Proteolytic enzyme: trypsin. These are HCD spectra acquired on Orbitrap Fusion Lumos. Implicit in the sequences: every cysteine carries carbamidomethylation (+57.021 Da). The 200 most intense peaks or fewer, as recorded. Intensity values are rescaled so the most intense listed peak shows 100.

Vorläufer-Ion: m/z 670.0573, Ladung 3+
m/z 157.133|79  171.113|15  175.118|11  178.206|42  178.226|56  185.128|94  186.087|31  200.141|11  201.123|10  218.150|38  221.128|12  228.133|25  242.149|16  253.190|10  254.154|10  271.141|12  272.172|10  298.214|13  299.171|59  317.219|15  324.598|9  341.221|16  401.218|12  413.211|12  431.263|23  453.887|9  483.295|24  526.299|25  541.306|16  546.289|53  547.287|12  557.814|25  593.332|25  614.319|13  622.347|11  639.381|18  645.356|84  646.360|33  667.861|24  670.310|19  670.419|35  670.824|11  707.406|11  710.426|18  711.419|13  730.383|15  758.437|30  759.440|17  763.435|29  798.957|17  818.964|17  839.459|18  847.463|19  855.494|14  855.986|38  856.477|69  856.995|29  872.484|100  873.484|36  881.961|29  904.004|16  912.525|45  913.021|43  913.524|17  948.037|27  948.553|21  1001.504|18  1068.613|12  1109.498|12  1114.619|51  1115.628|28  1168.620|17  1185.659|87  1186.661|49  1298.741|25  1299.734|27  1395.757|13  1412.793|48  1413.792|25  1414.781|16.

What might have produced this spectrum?
LALGQINIAK(+114.04)NLVDNVAK
Estimated probability: 99%

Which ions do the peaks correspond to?
y2	218.150
y3	317.219
y4	431.263
y5	546.289
y6	645.356
y7	758.437
y8	872.484
y9	1114.619
y9^2	557.814
y10	1185.659
y10^2	593.332
y11	1298.741
y12	1412.793
y13^2	763.435
y15^2	855.986
y16^2	912.525
y17^2	948.037
b2	185.128
b3	298.214
b5	483.295
b7	710.426
y2-18	200.141
y2-17	201.123
y10-17	1168.620
y12-17	1395.757
y14-17^2	818.964
y15-17^2	847.463
y16-17^2	904.004
a2	157.133
int(LG)	171.113
int(GQ)	186.087
int(IN)	228.133
int(QI)	242.149
int(LGQ)	299.171
int(INI)	341.221
int(GQIN)	413.211
int(NIAK(+114.04))	541.306
y5+i	547.287
y6+i	646.360
y7+i	759.440
y8+i	873.484
y16^2+i	913.021
y16^2+2i	913.524
y9+i	1115.628
y10+i	1186.661
y11+i	1299.734
y12+i	1413.792